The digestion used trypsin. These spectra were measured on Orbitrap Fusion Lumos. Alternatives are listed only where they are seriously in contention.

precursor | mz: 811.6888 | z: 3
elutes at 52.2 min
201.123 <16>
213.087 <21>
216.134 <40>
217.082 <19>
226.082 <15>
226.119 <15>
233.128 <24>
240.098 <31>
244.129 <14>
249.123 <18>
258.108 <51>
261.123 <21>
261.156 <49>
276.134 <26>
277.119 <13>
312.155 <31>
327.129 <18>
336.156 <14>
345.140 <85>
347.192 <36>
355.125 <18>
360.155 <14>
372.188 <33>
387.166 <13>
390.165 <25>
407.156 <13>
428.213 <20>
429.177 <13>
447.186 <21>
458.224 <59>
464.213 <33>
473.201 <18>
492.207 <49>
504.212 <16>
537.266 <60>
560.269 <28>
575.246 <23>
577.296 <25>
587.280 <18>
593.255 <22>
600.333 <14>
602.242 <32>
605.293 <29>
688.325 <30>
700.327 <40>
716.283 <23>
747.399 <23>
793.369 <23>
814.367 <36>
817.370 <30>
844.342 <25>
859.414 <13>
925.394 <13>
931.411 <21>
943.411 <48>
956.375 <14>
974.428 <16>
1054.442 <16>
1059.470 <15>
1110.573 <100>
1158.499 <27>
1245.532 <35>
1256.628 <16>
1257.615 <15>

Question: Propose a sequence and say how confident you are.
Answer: SKPDPYENQESSQENYFENK (99%)

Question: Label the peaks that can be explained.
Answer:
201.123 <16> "n/a"
213.087 <21> "n/a"
216.134 <40> "b2"
217.082 <19> "n/a"
226.082 <15> "n/a"
226.119 <15> "n/a"
233.128 <24> "n/a"
240.098 <31> "n/a"
244.129 <14> "y2-NH3"
249.123 <18> "n/a"
258.108 <51> "n/a"
261.123 <21> "n/a"
261.156 <49> "y2"
276.134 <26> "n/a"
277.119 <13> "n/a"
312.155 <31> "n/a"
327.129 <18> "int QES-H2O"
336.156 <14> "b6-NH3^2+"
345.140 <85> "int QES"
347.192 <36> "n/a"
355.125 <18> "n/a"
360.155 <14> "n/a"
372.188 <33> "y3-H2O"
387.166 <13> "n/a"
390.165 <25> "int PYE"
407.156 <13> "int YEN"
428.213 <20> "b4"
429.177 <13> "n/a"
447.186 <21> "n/a"
458.224 <59> "n/a"
464.213 <33> "n/a"
473.201 <18> "int PDPY"
492.207 <49> "n/a"
504.212 <16> "n/a"
537.266 <60> "y4"
560.269 <28> "n/a"
575.246 <23> "n/a"
577.296 <25> "n/a"
587.280 <18> "n/a"
593.255 <22> "n/a"
600.333 <14> "n/a"
602.242 <32> "int PDPYE"
605.293 <29> "n/a"
688.325 <30> "b6"
700.327 <40> "y5"
716.283 <23> "int PDPYEN"
747.399 <23> "n/a"
793.369 <23> "n/a"
814.367 <36> "y6"
817.370 <30> "b7"
844.342 <25> "n/a"
859.414 <13> "n/a"
925.394 <13> "y7-H2O"
931.411 <21> "b8"
943.411 <48> "y7"
956.375 <14> "n/a"
974.428 <16> "n/a"
1054.442 <16> "y8-NH3"
1059.470 <15> "b9"
1110.573 <100> "n/a"
1158.499 <27> "y9"
1245.532 <35> "y10"
1256.628 <16> "n/a"
1257.615 <15> "n/a"

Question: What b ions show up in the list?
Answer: b2, b4, b6, b7, b8 and b9.

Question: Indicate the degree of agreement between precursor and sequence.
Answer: The calculated value is m/z 811.6874, and the resulting error is +1.7 ppm.

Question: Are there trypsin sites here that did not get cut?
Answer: None were missed.